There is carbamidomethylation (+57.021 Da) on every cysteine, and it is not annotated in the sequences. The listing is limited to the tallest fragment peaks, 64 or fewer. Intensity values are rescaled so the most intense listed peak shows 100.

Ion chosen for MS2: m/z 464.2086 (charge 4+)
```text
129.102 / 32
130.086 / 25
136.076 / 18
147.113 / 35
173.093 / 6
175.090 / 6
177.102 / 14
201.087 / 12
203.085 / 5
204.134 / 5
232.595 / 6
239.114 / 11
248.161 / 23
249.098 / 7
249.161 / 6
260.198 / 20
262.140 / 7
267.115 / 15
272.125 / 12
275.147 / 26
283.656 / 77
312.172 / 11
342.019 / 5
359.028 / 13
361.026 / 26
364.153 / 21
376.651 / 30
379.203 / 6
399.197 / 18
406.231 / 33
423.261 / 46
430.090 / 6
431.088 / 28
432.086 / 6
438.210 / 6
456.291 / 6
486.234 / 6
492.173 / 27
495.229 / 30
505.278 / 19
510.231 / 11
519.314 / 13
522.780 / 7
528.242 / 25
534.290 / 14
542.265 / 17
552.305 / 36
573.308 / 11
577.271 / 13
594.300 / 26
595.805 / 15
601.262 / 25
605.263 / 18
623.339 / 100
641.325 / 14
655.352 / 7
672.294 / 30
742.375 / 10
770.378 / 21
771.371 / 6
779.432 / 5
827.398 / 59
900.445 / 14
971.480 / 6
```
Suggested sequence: HHGCLM[+15.9949]MAASTIEHDK, 90%; alternatively HHGCLMM[+15.9949]AASTIEHDK, 5%
Localization is not certain.
Modifications: oxidation on M6
Molecular formula: C75H120N24O25S3
Calculated monoisotopic mass: 1852.8019 Da
Share of listed intensity explained: 24%
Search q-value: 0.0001
Protein: Carbamoyl phosphate synthase small chain (pyrAa, A0A7G1HPV3)
Residues: 120-135
Taxon: Helicobacter pylori
Order taken from the database: H1-C4, A9-S10
What each peak is (first sequence): 129.102 (y1-H2O), 130.086 (y1-NH3), 147.113 (y1), 262.140 (y2), 376.651 (b6^2+), 399.197 (y3), 492.173 (b4), 510.231 (y4-H2O), 528.242 (y4), 577.271 (a5), 605.263 (b5), 641.325 (y5), 742.375 (y6), 900.445 (y8), 971.480 (y9)

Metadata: For digestion, trypsin was used.